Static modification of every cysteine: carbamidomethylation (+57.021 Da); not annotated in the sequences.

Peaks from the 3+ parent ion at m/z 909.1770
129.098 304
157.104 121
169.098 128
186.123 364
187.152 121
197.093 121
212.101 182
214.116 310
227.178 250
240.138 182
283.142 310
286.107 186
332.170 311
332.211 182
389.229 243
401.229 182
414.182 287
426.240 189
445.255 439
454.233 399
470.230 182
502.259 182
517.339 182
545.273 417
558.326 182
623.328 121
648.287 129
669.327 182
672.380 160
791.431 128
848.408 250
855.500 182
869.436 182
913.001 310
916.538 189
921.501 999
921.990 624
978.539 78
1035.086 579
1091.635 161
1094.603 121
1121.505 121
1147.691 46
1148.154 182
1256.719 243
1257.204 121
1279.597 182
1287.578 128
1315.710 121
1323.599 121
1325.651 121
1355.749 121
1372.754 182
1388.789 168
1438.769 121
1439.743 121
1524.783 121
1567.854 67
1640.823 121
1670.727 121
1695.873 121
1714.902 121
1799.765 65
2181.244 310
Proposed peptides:
  NVSMLIILPNEIQDKTTGLQKLEK, probability 0.90
Matched intensity: 32% | Taxon: Cyprinus carpio | Residues the ladder does not order: N1-V2, S3-M4, P9-I12, Q13-T16, T17-Q20, K21-K24
Peak labels: 186.123: a2 | 197.093: b2-NH3 | 214.116: b2 | 283.142: b3-H2O | 414.182: b4-H2O | 517.339: y4 | 545.273: b5 | 913.001: y16-NH3++ | 916.538: y8 | 921.501: y16++ | 1147.691: y20++ | 1256.719: y22++ | 1388.789: y12 | 2181.244: y19

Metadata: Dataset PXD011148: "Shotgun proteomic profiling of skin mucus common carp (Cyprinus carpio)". The sample comes from Cyprinus carpio. The study examines how common carp skin mucus proteins change after exposure to the ciliate parasite Ichthyophthirius multifiliis. Fish were exposed by cohabitation with naturally infected gourami, and their skin mucus was sampled at 1 and 9 days post-exposure, alongside non-exposed controls (3 fish per group). The sample: material: skin mucus; treatment: Ichthyophthirius multifiliis exposure by cohabitation; time: 9 days post-exposure; group: exposed 9 days. Cleaved with trypsin. These spectra were measured on TripleTOF 5600.